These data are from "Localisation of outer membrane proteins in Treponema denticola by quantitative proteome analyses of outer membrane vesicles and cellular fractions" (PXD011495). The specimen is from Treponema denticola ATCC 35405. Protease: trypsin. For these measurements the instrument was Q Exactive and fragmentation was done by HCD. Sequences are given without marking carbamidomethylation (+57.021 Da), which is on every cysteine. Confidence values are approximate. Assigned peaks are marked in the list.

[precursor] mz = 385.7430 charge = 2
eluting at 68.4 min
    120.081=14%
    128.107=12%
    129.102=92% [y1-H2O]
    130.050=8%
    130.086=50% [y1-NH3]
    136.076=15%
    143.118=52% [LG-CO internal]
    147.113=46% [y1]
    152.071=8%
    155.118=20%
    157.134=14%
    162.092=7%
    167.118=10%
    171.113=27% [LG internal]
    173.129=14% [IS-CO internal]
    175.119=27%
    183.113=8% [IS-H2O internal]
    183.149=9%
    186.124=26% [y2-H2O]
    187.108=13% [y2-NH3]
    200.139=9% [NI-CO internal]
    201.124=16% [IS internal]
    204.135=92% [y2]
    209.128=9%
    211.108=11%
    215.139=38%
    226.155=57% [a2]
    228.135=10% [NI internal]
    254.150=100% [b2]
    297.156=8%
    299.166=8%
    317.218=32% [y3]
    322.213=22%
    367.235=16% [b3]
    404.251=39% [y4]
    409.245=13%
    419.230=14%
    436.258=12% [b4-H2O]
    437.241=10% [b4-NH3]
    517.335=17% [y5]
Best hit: (+26)-INISLGK
Est. probability: 0.90
Modifications: an acetaldehyde adduct on the N-terminus
Theoretical neutral mass: 769.4698 Da
Precursor error: +2.1 ppm
Matched intensity: 73%
Bond coverage: 5 of 6
From protein: SPFH domain/Band 7 family protein (TDE_0705, Q73PU1)
Protein's organism: Treponema denticola
Order not shown by the fragments: I1-N2